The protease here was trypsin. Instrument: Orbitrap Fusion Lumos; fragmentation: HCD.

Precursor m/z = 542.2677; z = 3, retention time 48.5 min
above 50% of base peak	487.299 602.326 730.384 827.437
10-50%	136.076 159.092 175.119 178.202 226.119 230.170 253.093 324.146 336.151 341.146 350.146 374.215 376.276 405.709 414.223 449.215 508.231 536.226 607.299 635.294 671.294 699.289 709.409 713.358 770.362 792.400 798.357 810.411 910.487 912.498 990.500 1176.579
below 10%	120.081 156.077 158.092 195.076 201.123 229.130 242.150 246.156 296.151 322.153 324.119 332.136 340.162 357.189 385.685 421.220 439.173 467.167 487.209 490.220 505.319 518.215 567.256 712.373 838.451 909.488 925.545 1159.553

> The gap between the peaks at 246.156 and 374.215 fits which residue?
Gap of 128.059 observed, consistent with residue mass 128.059 for glutamine (Q).

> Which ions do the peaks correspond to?
y_1	175.119
y_2	246.156
y_3	374.215
y_4	487.299
y_5	602.326
y_6	730.384
y_7	827.437
y_7(2+)	414.223
y_8	990.500
y_9	1176.579
b_4	449.215
b_5	635.294
b_6	798.357
y_1-17	158.092
y_2-17	229.130
y_3-17	357.189
y_6-18	712.373
y_6-17	713.358
y_7-17	810.411
y_7-17(2+)	405.709
y_9-17	1159.553
a_4	421.220
a_5	607.299
a_6	770.362
int(PQ)	226.119
int(LQ)	242.150
int(DH)	253.093
int(HW-28)	296.151
int(HW)	324.146
int(PQD)	341.146
int(PDH)	350.146
int(DHW)	439.173
int(HWY)	487.209
int(PDHW)	536.226
int(PDHWY)	699.289
Y immonium	136.076
W immonium	159.092

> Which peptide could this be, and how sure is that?
VPDHWYPQDLQAR
Posterior probability: 0.99